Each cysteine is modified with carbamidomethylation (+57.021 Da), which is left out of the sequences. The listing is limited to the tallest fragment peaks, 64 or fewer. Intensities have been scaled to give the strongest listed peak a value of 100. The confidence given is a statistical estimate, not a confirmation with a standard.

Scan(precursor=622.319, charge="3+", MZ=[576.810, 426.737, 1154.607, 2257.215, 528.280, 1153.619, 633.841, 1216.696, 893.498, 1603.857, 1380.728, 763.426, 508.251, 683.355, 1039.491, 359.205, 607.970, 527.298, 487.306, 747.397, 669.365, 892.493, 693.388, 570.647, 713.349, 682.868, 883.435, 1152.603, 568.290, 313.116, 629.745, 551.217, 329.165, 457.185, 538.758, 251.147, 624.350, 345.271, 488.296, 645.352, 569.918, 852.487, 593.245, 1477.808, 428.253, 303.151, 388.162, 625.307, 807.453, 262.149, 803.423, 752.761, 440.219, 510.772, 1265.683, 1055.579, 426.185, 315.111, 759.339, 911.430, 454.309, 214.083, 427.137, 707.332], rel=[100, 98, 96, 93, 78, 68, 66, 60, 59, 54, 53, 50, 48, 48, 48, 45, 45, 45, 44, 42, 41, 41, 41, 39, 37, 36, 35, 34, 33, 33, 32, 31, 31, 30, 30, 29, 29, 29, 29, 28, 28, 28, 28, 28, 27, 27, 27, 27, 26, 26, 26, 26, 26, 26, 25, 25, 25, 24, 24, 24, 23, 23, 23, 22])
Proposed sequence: NEQLDLPYEYLKPSR
Confidence: secure, 99%
Next best: none found
Bonds covered: 9 of 14
Peaks accounted for: 262.149 (y2), 359.205 (y3), 487.306 (y4), 528.280 (y8++), 568.290 (y9-NH3++), 576.810 (y9++), 624.350 (y10-H2O++), 713.349 (b6), 747.397 (y12++), 892.493 (y7), 1152.603 (y9), 1265.683 (y10), 1380.728 (y11), 1603.857 (y13-H2O)

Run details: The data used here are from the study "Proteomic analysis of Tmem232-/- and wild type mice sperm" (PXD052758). The sample comes from Mus musculus. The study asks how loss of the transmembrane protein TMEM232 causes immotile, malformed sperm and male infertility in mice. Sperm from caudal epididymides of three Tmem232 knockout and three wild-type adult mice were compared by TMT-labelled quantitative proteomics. Conditions of this sample: material: sperm from caudal epididymis; time: 8 weeks old; multiplexed genotypes: Tmem232 knockout and wild type. The enzyme used for digestion was trypsin. The instrument in this experiment was timsTOF Pro. Where isotope peaks gave a fragment's charge, it was converted to its singly charged m/z.